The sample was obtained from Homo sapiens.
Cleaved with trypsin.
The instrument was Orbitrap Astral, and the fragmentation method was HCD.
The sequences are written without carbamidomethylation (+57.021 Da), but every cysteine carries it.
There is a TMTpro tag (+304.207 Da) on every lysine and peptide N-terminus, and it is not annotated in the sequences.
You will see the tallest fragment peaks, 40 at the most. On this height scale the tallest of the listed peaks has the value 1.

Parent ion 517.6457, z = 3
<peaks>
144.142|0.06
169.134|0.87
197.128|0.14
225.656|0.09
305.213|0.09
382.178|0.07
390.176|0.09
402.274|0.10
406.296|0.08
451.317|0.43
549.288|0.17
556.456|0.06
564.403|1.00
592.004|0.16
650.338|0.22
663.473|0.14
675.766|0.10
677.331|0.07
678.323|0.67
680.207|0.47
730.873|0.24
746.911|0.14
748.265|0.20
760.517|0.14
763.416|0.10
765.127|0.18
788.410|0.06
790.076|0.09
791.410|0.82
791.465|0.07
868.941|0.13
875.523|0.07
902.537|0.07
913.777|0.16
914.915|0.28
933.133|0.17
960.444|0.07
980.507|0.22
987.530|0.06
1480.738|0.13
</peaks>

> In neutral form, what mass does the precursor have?
1549.915 Da, i.e. (m/z − 1.00728) × 3.

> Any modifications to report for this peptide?
None to report.

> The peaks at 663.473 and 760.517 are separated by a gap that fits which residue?
gap=97.044; residue=proline (P); residue mass=97.053

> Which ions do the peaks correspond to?
451.317 is y1; 564.403 is y2; 663.473 is y3; 760.517 is y4; 549.288 is b2; 678.323 is b3; 791.410 is b4; 987.530 is b6; 650.338 is a3; 763.416 is a4; 169.134 is int. PV-CO; 197.128 is int. PV; 305.213 is tag ion

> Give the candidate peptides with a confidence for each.
EDEIPVLK - 99%

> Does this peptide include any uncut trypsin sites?
None.

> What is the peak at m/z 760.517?
mz=760.517; ion=y4; description=the last 4 residues (PVLK), charge 1+